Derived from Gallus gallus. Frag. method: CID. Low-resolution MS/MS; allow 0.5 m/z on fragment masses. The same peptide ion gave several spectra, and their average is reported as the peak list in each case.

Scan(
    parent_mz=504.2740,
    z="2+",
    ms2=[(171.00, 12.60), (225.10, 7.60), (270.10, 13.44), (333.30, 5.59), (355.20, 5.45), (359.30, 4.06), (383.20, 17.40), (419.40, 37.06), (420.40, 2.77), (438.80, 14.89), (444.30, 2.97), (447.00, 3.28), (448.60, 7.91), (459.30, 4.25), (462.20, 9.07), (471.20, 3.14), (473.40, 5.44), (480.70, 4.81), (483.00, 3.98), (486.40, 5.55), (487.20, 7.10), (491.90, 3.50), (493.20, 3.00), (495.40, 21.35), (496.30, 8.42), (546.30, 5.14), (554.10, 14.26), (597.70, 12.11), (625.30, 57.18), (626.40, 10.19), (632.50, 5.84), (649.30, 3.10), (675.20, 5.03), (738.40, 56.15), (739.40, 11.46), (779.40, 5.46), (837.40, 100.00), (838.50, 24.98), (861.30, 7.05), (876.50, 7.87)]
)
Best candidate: AVVLYEGEK
Confidence: confident, 99%
Explained intensity: 73%; Bonds covered: 6 of 8
Identified fragments: y7 (837.40), y5 (625.30), y6 (738.40), y7 2+ (419.40), y7 isotope (838.50), parent-H2O 2+ (495.40), b4 (383.20), b3 (270.10), b2 (171.00), y6 isotope (739.40), y5 isotope (626.40), y4 (462.20), b8 (861.30), a4 (355.20), b5 (546.30), b6 (675.20), y4-H2O (444.30)